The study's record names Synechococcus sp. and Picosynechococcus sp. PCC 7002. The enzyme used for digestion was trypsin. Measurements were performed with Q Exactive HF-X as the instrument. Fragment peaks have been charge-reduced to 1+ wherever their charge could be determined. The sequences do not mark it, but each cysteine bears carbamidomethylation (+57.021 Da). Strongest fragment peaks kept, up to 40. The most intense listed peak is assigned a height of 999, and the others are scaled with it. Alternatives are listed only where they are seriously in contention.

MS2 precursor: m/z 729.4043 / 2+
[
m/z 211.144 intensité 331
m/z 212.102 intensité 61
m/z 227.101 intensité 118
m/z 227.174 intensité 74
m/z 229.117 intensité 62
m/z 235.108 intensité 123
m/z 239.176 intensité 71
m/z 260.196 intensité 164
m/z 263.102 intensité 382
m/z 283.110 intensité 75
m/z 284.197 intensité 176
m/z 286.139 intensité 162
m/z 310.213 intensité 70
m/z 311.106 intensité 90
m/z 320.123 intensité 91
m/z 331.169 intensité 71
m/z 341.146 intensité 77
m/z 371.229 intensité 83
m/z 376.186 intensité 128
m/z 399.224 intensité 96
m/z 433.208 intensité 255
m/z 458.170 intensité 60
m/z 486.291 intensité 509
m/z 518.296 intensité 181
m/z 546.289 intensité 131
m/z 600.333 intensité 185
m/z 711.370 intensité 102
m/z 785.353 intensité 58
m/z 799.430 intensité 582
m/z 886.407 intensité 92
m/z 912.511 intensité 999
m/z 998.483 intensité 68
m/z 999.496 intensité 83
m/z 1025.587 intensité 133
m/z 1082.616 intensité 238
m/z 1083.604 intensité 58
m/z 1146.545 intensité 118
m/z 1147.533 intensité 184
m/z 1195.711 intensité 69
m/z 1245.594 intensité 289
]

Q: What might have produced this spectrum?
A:
* FDLGILAQNPEIK (confident)

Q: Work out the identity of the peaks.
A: 212.102 internal NP | 227.101 internal PE | 227.174 internal IL | 229.117 internal DL | 235.108 a2 | 260.196 y2 | 263.102 b2 | 284.197 internal LGI | 286.139 internal DLG | 341.146 internal NPE | 371.229 y3-H2O | 376.186 b3 | 399.224 internal DLGI | 433.208 b4 | 486.291 y4 | 518.296 a5 | 546.289 b5 | 600.333 y5 | 711.370 y6-NH3 | 799.430 y7 | 912.511 y8 | 1025.587 y9 | 1082.616 y10 | 1195.711 y11

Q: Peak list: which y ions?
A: y2, y4, y5, y7, y8, y9, y10 and y11.

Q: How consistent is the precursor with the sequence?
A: The mass error is +1.0 ppm, as the calculated m/z is 729.4036.